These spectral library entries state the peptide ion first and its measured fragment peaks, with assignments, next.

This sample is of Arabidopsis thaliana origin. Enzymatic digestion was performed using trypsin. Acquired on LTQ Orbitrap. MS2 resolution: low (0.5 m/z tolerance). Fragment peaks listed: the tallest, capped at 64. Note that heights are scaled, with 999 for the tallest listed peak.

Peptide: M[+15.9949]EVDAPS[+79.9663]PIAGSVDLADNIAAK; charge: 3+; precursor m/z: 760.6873
mz: 248.96, int: 95
mz: 250.12, int: 128
mz: 265.13, int: 100
mz: 266.05, int: 98
mz: 281.14, int: 999
mz: 282.17, int: 358
mz: 283.14, int: 428
mz: 284.11, int: 144
mz: 289.29, int: 101 "y3"
mz: 341.18, int: 162
mz: 342.24, int: 113
mz: 343.16, int: 113
mz: 417.06, int: 92
mz: 429.03, int: 116
mz: 430.10, int: 171
mz: 431.18, int: 168
mz: 504.10, int: 220
mz: 504.98, int: 228
mz: 516.27, int: 139 "y5"
mz: 562.20, int: 226 "b5"
mz: 617.60, int: 127
mz: 626.50, int: 157 "b12++"
mz: 631.29, int: 350 "y6"
mz: 666.83, int: 310 "b13-H2O++"
mz: 675.98, int: 100 "b13++"
mz: 694.30, int: 99
mz: 702.47, int: 379 "y7"
mz: 703.62, int: 204 "y7 iso1"
mz: 704.35, int: 275
mz: 704.97, int: 94
mz: 721.94, int: 162
mz: 722.57, int: 165
mz: 727.40, int: 177
mz: 728.49, int: 184
mz: 730.74, int: 129
mz: 732.49, int: 94
mz: 737.65, int: 168
mz: 742.54, int: 259
mz: 789.86, int: 135 "b15++"
mz: 815.21, int: 178
mz: 819.33, int: 98
mz: 825.39, int: 172 "b16++ or b8-H3PO4"
mz: 854.38, int: 204
mz: 859.92, int: 176 "y17++"
mz: 860.80, int: 167
mz: 913.42, int: 95 "y9-NH3"
mz: 919.24, int: 133
mz: 930.54, int: 459 "y9"
mz: 939.61, int: 91
mz: 962.59, int: 172
mz: 963.36, int: 152
mz: 983.05, int: 109 "b20-H3PO4++"
mz: 996.39, int: 424 "b19++"
mz: 997.02, int: 250
mz: 1010.78, int: 98
mz: 1023.32, int: 198
mz: 1031.80, int: 864 "b20++"
mz: 1032.51, int: 287
mz: 1036.45, int: 159 "b9"
mz: 1058.51, int: 128
mz: 1067.43, int: 320 "b21++ or y21++"
mz: 1068.04, int: 267
mz: 1088.39, int: 99
mz: 1107.50, int: 116 "b10"
Assignment confidence: 98%